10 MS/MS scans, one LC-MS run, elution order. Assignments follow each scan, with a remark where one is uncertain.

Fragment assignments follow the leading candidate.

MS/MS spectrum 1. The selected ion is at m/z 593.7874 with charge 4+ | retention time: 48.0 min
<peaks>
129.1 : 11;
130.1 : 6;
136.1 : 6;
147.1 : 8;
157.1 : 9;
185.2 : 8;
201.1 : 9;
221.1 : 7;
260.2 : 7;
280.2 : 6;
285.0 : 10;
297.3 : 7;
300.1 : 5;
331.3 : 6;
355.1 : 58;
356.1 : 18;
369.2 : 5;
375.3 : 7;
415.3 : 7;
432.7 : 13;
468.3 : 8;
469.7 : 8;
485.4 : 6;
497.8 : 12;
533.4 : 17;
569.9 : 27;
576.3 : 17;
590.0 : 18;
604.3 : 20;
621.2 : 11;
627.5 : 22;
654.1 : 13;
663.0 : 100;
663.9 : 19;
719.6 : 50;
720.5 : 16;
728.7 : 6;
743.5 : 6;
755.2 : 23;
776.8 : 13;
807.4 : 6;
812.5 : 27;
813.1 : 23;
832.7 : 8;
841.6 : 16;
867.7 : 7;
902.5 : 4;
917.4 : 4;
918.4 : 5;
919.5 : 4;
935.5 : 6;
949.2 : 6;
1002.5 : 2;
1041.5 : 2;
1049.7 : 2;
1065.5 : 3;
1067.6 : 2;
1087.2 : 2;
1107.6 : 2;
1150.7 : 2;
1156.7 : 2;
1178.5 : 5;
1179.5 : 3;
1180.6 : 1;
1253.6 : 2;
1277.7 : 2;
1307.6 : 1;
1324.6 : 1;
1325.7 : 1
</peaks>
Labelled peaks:
663.0 → y12^2+
719.6 → y13^2+
812.5 → y15^2+
569.9 → y10^2+
755.2 → y14^2+
627.5 → y11^2+
604.3 → b5-NH3
432.7 → b7^2+
497.8 → y14-H2O^3+
129.1 → y1-H2O
621.2 → b5
468.3 → y4
469.7 → y8^2+
147.1 → y1
375.3 → b6^2+
260.2 → y2
280.2 → b2
331.3 → y3
935.5 → b8
918.4 → b8-NH3
1067.6 → y9
1253.6 → y11
1324.6 → y12
1325.7 → y12 13C
What it could be:
1) QC(triox)KNVQDAIADAEQRGEHALK (prob. 0.85)
Modified residues: trioxidation on C2
Monoisotopic mass: 2371.1186 Da
Neutral mass: 2371.120 Da

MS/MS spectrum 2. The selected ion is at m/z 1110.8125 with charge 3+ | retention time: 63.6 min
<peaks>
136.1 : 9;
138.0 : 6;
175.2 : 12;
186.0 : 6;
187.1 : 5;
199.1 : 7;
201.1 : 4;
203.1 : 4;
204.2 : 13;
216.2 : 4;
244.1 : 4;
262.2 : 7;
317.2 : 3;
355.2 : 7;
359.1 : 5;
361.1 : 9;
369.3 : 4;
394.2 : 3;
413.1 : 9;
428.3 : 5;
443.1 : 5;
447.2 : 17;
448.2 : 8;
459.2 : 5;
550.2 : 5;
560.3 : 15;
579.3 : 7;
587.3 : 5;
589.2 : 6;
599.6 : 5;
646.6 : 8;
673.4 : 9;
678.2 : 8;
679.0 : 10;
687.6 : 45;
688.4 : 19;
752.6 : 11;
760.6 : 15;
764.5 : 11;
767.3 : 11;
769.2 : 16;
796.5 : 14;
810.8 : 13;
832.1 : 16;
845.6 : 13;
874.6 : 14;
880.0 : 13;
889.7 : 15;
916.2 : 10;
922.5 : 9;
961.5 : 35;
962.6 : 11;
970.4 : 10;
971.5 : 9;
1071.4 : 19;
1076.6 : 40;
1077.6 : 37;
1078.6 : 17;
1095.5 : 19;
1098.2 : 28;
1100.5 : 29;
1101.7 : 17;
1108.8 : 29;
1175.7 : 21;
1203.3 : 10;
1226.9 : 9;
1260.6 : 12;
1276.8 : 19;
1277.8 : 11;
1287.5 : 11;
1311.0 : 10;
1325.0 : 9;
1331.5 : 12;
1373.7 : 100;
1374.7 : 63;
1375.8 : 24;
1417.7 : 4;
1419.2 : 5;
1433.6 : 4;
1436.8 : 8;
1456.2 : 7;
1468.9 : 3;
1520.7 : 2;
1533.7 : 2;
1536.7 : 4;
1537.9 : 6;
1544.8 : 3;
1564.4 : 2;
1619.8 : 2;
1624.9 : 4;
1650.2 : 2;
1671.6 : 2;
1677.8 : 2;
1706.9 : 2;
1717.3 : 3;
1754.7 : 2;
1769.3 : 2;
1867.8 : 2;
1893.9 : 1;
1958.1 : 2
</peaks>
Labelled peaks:
1373.7 → y13
1374.7 → y13 13C
687.6 → y13^2+
1076.6 → y10
961.5 → y9
1175.7 → y11
1276.8 → y12
447.2 → y4
769.2 → y14^2+
560.3 → y5
760.6 → y7
874.6 → y8
810.8 → b14^2+
1331.5 → b11
175.2 → y1
767.3 → b13^2+
962.6 → y9 13C
1277.8 → y12 13C
970.4 → b17-H2O^2+
673.4 → y6
361.1 → b4-H3PO4
136.1 → imm. Y
1436.8 → y26^2+
262.2 → y2
587.3 → b6-H3PO4
459.2 → b4
1433.6 → b26-H2O^2+
1536.7 → y14
1544.8 → y28-H3PO4^2+
1533.7 → b13
What it could be:
1) SGM(ox)S(ph)PEQSRFQSDSSSYPTVDSNSLLGQSR (prob. 0.70)
2) S(ph)GM(ox)SPEQSRFQSDSSSYPTVDSNSLLGQSR (prob. 0.25)
The doubt is over which residue is modified.
Neutral mass: 3329.416 Da

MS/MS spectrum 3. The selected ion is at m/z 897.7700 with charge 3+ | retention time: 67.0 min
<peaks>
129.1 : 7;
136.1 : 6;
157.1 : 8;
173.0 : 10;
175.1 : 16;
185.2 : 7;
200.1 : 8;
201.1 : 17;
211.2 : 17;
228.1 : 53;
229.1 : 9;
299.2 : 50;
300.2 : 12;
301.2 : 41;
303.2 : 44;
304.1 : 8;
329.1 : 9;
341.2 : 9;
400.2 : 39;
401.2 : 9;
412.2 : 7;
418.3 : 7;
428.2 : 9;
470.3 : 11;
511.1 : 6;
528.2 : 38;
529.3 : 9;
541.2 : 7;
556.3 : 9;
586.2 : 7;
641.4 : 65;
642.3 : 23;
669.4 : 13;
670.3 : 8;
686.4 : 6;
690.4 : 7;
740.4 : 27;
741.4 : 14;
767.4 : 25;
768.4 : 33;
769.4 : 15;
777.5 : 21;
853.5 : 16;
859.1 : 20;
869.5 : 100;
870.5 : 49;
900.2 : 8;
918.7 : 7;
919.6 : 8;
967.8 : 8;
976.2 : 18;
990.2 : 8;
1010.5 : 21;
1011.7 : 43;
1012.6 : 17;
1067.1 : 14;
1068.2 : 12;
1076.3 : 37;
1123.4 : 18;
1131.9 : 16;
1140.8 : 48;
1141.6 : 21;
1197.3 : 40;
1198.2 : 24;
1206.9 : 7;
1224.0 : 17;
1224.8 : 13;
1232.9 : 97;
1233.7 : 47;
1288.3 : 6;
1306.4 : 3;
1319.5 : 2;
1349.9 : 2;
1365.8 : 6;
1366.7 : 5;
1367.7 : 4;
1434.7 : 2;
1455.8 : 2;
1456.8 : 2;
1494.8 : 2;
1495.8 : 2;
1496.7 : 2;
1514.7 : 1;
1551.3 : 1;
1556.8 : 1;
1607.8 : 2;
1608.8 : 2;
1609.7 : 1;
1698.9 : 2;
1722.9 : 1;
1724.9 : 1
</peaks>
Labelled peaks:
1232.9 → y20^2+
228.1 → b2
299.2 → b3
1140.8 → y18^2+
303.2 → y2
1011.7 → y16^2+
1197.3 → y19^2+
1076.3 → y17^2+
767.4 → y5
1010.5 → y7
1123.4 → y8
976.2 → y15^2+
211.2 → b2-NH3
1067.1 → y17-H2O^2+
428.2 → b8^2+
200.1 → a2
418.3 → y3
129.1 → y1-H2O
412.2 → b4
541.2 → b5
1365.8 → y10
136.1 → imm. Y
1366.7 → y10 13C
1607.8 → y12
1494.8 → y11
1608.8 → y12 13C
1495.8 → y11 13C
1722.9 → y13
What it could be:
1) VQALEEANNDLENKIQDWYDK(fo)K (prob. 0.90)
Modified residues: formylation on K21
Monoisotopic mass: 2690.2824 Da
Neutral mass: 2690.288 Da

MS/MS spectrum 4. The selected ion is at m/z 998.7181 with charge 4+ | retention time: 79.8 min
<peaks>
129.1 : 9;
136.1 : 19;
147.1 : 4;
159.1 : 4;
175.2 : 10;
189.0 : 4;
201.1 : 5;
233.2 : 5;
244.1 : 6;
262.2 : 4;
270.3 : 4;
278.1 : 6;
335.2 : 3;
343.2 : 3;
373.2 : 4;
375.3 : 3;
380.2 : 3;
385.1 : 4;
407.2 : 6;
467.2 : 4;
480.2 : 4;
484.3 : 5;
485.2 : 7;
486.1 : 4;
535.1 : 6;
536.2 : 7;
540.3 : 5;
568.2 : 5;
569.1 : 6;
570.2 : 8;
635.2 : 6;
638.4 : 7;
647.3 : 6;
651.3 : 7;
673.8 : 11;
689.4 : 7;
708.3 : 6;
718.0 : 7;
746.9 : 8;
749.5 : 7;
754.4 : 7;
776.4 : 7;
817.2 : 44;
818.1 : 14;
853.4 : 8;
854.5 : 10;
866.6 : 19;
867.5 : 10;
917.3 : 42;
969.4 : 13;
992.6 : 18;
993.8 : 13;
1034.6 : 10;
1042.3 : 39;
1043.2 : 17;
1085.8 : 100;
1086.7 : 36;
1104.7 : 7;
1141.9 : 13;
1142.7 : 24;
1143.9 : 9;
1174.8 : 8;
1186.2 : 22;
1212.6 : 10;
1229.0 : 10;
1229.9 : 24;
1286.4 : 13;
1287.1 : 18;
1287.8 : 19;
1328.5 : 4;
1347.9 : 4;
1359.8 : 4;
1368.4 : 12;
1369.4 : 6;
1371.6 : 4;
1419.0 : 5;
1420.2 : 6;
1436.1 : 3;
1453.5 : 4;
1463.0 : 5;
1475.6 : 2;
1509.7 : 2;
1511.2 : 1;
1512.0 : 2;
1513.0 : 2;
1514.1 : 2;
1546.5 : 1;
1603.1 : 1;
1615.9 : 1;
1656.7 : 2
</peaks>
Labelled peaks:
1085.8 → y18^2+
817.2 → y13^2+
917.3 → y15^2+
1042.3 → y17^2+
136.1 → imm. Y
866.6 → y14^2+
1287.1 → y22^2+
969.4 → b8
1141.9 → y19^2+
1368.4 → y23^2+
175.2 → y1
1229.0 → y21^2+ or b22^2+
853.4 → b7-NH3
536.2 → b4
407.2 → b3
647.3 → y10^2+
278.1 → b2
What it could be:
1) YNEENYGVVSTYDSSLSSYTVPLERDNSEEFLKR with an M+1 precursor (prob. 0.40)
2) YNEENYGVVSTYDSSLSSYTVPLERDN(deam)SEEFLKR (prob. 0.15)
Either deamidation, or the instrument picked a heavier isotope.
Neutral mass: 3990.843 Da (M+1 peak)

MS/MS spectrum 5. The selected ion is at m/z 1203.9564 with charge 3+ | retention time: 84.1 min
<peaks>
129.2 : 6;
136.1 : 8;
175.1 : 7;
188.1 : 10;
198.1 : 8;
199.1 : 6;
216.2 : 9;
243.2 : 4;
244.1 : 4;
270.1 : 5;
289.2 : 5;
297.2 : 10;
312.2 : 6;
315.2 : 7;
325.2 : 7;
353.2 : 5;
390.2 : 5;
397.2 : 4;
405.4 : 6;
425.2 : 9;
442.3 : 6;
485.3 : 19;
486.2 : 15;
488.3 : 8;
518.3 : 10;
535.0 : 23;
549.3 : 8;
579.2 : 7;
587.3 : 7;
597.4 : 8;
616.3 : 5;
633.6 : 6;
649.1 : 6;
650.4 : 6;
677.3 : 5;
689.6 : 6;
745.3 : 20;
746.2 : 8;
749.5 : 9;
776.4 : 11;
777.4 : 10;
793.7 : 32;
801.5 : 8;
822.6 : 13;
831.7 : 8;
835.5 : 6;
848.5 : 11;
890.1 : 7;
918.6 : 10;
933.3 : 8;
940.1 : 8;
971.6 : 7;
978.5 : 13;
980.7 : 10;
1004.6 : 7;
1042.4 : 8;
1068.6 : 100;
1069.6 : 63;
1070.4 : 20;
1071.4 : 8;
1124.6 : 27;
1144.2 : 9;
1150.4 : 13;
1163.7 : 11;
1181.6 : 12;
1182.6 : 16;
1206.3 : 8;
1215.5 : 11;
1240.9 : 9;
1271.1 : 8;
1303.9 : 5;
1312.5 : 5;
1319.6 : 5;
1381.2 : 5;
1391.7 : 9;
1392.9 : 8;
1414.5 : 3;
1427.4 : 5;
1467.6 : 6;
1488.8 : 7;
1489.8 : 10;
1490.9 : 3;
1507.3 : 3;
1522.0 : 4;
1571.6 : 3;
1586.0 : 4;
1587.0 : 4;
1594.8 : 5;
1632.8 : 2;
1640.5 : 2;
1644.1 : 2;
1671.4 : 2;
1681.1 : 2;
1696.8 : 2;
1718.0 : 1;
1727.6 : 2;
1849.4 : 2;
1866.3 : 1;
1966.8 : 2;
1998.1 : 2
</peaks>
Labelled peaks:
1068.6 → y11
1069.6 → y11 13C
793.7 → y16^2+
535.0 → y11^2+
745.3 → y15^2+
978.5 → b10
1181.6 → y12
1163.7 → y12-H2O
216.2 → y4^2+
1391.7 → y14
425.2 → b4
597.4 → b6
1271.1 → b25^2+
1392.9 → y14 13C
801.5 → y8
488.3 → y5
971.6 → y10
890.1 → b17^2+
175.1 → y1
1488.8 → y15
312.2 → b3
616.3 → y6
1587.0 → y16 13C
1586.0 → y16
1632.8 → b16-H2O
1966.8 → b19
What it could be:
1) TPLLGDGPRAPFNQEGQSTGPPPLIPGLGQQGAQGR with an M+1 precursor (prob. 0.75)
Neutral mass: 3608.847 Da (M+1 peak)

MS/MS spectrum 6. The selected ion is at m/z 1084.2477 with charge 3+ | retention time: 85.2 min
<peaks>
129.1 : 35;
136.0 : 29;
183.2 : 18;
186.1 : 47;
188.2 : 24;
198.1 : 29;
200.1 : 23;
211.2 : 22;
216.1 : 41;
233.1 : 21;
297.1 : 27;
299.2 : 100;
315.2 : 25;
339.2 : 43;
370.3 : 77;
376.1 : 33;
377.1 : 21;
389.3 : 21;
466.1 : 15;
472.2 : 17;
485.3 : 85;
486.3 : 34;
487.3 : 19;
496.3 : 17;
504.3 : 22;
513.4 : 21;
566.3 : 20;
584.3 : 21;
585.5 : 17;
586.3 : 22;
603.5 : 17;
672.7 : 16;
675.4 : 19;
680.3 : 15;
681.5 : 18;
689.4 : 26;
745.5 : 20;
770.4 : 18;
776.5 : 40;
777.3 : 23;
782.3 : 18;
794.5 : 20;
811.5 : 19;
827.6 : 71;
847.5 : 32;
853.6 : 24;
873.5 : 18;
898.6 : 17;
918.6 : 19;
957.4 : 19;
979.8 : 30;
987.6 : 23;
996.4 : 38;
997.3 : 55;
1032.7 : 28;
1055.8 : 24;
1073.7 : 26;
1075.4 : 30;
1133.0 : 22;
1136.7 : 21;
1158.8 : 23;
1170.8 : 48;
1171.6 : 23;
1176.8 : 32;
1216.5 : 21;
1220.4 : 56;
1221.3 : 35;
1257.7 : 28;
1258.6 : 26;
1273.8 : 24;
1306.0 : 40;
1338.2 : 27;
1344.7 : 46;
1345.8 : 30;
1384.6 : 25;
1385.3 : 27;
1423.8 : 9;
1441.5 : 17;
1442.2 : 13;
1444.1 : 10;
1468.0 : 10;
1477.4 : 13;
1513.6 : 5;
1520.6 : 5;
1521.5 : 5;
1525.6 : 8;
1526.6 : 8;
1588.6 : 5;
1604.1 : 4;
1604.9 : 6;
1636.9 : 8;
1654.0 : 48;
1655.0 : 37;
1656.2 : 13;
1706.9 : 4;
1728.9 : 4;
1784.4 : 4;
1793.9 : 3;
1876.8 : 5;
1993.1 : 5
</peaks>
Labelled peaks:
299.2 → b3
370.3 → b4
827.6 → y16^2+
1220.4 → y24^2+
997.3 → b20^2+
1170.8 → y11
1654.0 → y16
186.1 → b2
1344.7 → y13
1655.0 → y16 13C
129.1 → y1-H2O
847.5 → b17^2+
1176.8 → y23^2+
1345.8 → y13 13C
1257.7 → y12
1073.7 → y10
1384.6 → y27^2+
987.6 → y19-H2O^2+
1171.6 → y11 13C
586.3 → y5-NH3 or y11^2+
504.3 → y4
1133.0 → y22^2+ or b23^2+
389.3 → y3
584.3 → b6
794.5 → b8-NH3
745.5 → y7
811.5 → b8
873.5 → y8
681.5 → b7-NH3
898.6 → b9
603.5 → y5
680.3 → b7-H2O
1636.9 → y16-NH3
1993.1 → b20
What it could be:
1) NAIAITNISSSDAPLQPLVSSPSLQAAVDKNK with an M+1 precursor (prob. 0.80)
2) NAIAITNISSSDAPLQ(deam)PLVSSPSLQAAVDKNK (prob. 0.10)
Either deamidation, or the instrument picked a heavier isotope.
Neutral mass: 3249.721 Da (M+1 peak)

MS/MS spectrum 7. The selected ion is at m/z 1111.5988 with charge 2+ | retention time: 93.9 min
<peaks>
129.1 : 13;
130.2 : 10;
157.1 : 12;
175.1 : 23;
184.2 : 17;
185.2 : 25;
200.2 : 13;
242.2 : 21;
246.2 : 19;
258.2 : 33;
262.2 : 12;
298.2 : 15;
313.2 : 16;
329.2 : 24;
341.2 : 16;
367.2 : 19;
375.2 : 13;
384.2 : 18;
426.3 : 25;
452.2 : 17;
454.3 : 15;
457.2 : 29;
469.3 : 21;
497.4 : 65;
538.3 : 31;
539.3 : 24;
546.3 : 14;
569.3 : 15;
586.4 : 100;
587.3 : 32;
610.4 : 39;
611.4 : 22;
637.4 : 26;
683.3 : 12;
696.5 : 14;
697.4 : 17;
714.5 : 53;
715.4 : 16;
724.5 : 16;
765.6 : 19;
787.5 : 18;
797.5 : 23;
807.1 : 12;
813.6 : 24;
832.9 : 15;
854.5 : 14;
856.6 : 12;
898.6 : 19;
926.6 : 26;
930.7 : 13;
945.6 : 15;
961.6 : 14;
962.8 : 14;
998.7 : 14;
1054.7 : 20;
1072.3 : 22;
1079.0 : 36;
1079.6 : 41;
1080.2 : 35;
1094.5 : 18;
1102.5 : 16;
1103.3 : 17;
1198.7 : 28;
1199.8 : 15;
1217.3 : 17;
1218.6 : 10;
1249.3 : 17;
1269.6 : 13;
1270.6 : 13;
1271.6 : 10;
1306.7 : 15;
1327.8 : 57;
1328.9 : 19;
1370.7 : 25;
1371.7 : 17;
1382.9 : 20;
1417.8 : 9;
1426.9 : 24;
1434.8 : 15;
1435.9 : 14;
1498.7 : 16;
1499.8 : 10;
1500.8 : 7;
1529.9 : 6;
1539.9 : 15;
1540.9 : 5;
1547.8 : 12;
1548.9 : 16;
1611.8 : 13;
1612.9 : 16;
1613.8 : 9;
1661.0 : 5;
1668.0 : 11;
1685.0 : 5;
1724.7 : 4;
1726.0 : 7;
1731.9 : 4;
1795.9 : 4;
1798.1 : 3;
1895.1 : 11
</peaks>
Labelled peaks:
497.4 → b5
610.4 → b6
538.3 → y4
637.4 → y5
185.2 → b2
426.3 → b4
1370.7 → y11
175.1 → y1
469.3 → a5
898.6 → y15^2+
246.2 → y2
1371.7 → y11 13C
1612.9 → y13 13C
1498.7 → y12
298.2 → b3
1611.8 → y13
375.2 → y3
1269.6 → y10
157.1 → a2 or y1-H2O
1499.8 → y12 13C
1724.7 → y14
1795.9 → y15
What it could be:
1) ALLQAILQTEDM(ox)LKVYEAR with an M+1 precursor (prob. 0.95)
Modified residues: oxidation on M12
Monoisotopic mass: 2220.1824 Da
Neutral mass: 2221.183 Da (M+1 peak)

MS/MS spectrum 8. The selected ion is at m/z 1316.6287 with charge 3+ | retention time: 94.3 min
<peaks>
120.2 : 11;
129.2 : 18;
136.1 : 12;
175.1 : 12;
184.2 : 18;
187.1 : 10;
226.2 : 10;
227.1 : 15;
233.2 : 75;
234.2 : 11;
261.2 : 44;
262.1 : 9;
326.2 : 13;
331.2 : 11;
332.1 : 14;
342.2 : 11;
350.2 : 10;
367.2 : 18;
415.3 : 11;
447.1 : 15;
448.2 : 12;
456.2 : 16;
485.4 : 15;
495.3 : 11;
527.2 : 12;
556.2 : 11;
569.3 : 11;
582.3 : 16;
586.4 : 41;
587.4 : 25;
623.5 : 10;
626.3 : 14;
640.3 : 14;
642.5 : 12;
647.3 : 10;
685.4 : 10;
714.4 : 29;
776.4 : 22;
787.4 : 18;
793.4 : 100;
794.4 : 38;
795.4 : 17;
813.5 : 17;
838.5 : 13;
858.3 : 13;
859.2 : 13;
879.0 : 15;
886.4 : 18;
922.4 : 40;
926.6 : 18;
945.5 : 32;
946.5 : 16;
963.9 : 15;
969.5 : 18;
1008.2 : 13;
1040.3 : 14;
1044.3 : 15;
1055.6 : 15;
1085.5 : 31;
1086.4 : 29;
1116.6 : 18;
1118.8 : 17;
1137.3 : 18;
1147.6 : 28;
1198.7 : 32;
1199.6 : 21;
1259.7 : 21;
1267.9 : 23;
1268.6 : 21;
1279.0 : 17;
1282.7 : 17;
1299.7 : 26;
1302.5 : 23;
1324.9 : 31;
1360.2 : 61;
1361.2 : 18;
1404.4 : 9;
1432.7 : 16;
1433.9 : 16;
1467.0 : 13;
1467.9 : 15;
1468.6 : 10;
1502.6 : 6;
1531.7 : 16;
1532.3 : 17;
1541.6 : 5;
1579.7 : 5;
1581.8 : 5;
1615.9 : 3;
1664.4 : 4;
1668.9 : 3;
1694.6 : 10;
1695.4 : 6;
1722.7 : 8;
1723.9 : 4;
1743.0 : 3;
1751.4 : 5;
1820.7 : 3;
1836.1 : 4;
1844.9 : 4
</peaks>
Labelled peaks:
793.4 → y7
233.2 → a2
1360.2 → y23^2+
261.2 → b2
922.4 → y8
794.4 → y7 13C
1198.7 → y10
1085.5 → y9
1324.9 → y22^2+
1267.9 → y34^3+ or y21^2+
776.4 → y7-NH3
1199.6 → y10 13C
129.2 → y1-H2O
787.4 → b8
367.2 → y3
886.4 → b9
1116.6 → b11
184.2 → y3^2+
1282.7 → b13-H2O
582.3 → y5
1433.9 → y12 13C
1432.7 → y12
1531.7 → y26^2+
447.1 → b4
332.1 → b3
640.3 → b7-H2O
136.1 → imm. Y
495.3 → y4
120.2 → imm. F
1694.6 → y29^2+
350.2 → y3-NH3
1722.7 → y30^2+
1579.7 → y13
1751.4 → y31^2+
What it could be:
1) FIADGGPEVETIALQNNRENQ(deam)AFSFLYEPNSQGYK (prob. 0.25)
2) FIADGGPEVETIALQNNREN(deam)QAFSFLYEPNSQGYK (prob. 0.25)
3) FIADGGPEVETIALQNN(deam)RENQAFSFLYEPNSQGYK (prob. 0.20)
4) FIADGGPEVETIALQN(deam)NRENQAFSFLYEPNSQGYK (prob. 0.15)
The doubt is over which residue is modified.
Neutral mass: 3946.864 Da

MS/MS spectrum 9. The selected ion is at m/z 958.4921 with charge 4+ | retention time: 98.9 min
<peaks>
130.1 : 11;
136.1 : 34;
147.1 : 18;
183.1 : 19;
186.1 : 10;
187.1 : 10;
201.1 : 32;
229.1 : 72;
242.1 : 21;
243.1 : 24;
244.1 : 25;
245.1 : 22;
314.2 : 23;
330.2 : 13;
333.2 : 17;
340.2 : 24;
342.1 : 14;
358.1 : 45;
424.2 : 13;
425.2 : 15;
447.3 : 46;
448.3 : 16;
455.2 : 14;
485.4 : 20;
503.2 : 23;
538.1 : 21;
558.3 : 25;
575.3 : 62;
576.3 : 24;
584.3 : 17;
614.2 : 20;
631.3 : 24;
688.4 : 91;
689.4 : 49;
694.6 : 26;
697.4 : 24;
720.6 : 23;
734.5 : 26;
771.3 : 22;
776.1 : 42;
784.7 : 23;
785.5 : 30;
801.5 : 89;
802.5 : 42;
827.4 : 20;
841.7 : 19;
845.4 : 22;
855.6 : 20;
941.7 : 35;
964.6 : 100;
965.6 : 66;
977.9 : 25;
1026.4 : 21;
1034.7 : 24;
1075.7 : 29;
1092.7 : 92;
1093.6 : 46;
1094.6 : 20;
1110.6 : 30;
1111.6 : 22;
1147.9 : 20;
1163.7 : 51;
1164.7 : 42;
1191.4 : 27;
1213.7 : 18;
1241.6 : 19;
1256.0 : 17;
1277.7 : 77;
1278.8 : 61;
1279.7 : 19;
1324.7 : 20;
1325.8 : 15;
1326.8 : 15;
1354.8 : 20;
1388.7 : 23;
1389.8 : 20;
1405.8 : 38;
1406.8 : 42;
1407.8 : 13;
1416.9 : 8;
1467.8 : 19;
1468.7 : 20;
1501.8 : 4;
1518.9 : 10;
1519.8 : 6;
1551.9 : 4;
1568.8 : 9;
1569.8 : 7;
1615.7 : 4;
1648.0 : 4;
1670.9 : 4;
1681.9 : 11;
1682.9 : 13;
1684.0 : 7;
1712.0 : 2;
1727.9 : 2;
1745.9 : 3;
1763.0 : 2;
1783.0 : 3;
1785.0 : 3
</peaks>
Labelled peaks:
964.6 → y8
1092.7 → y9
688.4 → y6
801.5 → y7
1277.7 → y11
229.1 → b2
965.6 → y8 13C
575.3 → y5
1278.8 → y11 13C
1163.7 → y10
689.4 → y6 13C
447.3 → y4
1093.6 → y9 13C
358.1 → b3
1164.7 → y10 13C
802.5 → y7 13C
1406.8 → y12 13C
1405.8 → y12
136.1 → imm. Y
201.1 → a2
734.5 → b13^2+
558.3 → y5-NH3
697.4 → b6
576.3 → y5 13C
1388.7 → y12-NH3
1389.8 → y12-NH3 13C
1354.8 → b12
1468.7 → b13 13C
1467.8 → b13
1241.6 → b11
841.7 → b15^2+
147.1 → y1
333.2 → y3
448.3 → y4 13C
455.2 → b4
330.2 → a3
1682.9 → b15 13C
130.1 → y1-NH3
1681.9 → b15
1518.9 → y13
1568.8 → b14
1569.8 → b14 13C
1519.8 → y13 13C
1551.9 → b14-NH3
1501.8 → y13-NH3
1783.0 → b16
1727.9 → y31-H2O^2+
What it could be:
1) IDEPLEGSEDRIITITGTQDQIQNAQYLLQNSVK with an M+1 precursor (prob. 0.80)
Neutral mass: 3829.939 Da (M+1 peak)

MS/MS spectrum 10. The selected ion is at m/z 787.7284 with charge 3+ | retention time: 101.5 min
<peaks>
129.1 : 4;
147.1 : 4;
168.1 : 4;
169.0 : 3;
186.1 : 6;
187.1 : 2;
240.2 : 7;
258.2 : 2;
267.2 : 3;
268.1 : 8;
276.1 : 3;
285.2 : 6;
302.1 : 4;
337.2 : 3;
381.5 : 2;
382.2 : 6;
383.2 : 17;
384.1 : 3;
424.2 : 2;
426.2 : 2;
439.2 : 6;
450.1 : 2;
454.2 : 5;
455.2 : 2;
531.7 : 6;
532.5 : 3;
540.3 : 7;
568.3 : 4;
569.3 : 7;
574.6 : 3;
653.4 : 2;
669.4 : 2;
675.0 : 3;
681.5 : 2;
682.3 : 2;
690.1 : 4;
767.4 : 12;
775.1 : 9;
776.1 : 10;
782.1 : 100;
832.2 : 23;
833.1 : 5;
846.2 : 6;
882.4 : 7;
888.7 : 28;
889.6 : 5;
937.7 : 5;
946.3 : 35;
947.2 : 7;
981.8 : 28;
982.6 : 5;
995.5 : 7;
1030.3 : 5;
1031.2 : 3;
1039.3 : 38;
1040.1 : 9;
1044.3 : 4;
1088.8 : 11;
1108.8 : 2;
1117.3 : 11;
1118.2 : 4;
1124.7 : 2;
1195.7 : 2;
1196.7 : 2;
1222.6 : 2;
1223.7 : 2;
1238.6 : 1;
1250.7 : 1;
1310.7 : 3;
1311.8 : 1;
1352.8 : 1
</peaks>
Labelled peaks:
782.1 → precursor-H2O^3+
1039.3 → y18^2+
946.3 → y16^2+
888.7 → y15^2+
981.8 → y17^2+
832.2 → y14^2+
383.2 → b4-NH3
767.4 → y6
1088.8 → y19^2+
1117.3 → y20^2+
775.1 → y13^2+
268.1 → b3-NH3
540.3 → y4
569.3 → b6-NH3
882.4 → y7
995.5 → y8
382.2 → b4-H2O
285.2 → b3
439.2 → y3
186.1 → b2
454.2 → b5-NH3
168.1 → b2-H2O
129.1 → y1-H2O
568.3 → b6-H2O
690.1 → y11^2+
147.1 → y1
384.1 → b4-NH3 13C
267.2 → b3-H2O
276.1 → y2
258.2 → y2-H2O
653.4 → y5
455.2 → b5-NH3 13C
1222.6 → y10
1223.7 → y10 13C
What it could be:
1) QGVDADINGLRQVLDNLTM(diox)EK (prob. 0.90)
Modified residues: dioxidation on M19
Monoisotopic mass: 2360.1642 Da
Neutral mass: 2360.163 Da

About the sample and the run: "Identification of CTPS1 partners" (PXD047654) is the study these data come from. The origin of the sample is Homo sapiens. Recorded for this sample: strain: HEK293T; material: cells; extract: GFP-Trap immunoprecipitate, on-bead tryptic digest. The digest was prepared with trypsin. Acquisition: HCD on Orbitrap Fusion. MS2 resolution: low (0.5 m/z tolerance).